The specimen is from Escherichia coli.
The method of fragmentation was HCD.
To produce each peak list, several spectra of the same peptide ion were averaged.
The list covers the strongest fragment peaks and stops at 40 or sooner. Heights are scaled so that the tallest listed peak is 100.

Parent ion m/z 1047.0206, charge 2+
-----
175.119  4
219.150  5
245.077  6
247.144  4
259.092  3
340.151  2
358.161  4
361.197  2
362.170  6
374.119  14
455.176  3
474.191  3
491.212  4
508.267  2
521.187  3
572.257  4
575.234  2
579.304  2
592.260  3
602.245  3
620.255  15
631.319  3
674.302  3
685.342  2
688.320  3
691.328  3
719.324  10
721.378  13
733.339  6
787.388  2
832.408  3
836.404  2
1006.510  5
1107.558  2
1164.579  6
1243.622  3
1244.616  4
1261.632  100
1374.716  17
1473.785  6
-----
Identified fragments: 175.119 (y1 +R) | 361.197 (y2 +W) | 508.267 (y3 +F) | 579.304 (y4 +A) | 721.378 (y6 +AA) | 836.404 (y7 +D) | 1006.510 (y9 +GL) | 1107.558 (y10 +T) | 1164.579 (y11 +G) | 1261.632 (y12 +P) | 631.319 (y12^2) | 1374.716 (y13 +L) | 1473.785 (y14 +V) | 247.144 (b2 +FV) | 362.170 (b3 +D) | 491.212 (b4 +E) | 620.255 (b5 +E) | 719.324 (b6 +V) | 832.408 (b7 +L) | 1243.622 (y12-H2O) | 1244.616 (y12-NH3) | 602.245 (b5-H2O) | 219.150 (a2) | 592.260 (a5) | 691.328 (a6) | 245.077 (DE internal) | 259.092 (EE internal) | 340.151 (EEV-H2O internal) | 358.161 (EEV internal) | 374.119 (DEE internal)
Putative peptide: FVDEEVLPGTGLDAAAFWR (high)
Mods: none; Elemental formula: C97H141N23O29; Theoretical neutral mass: 2092.0266 Da; Bond coverage: 15 of 18; Protein match: Malate synthase G (glcB, P37330); Location: 19-37; Order not shown by the fragments: F1-V2, G11-L12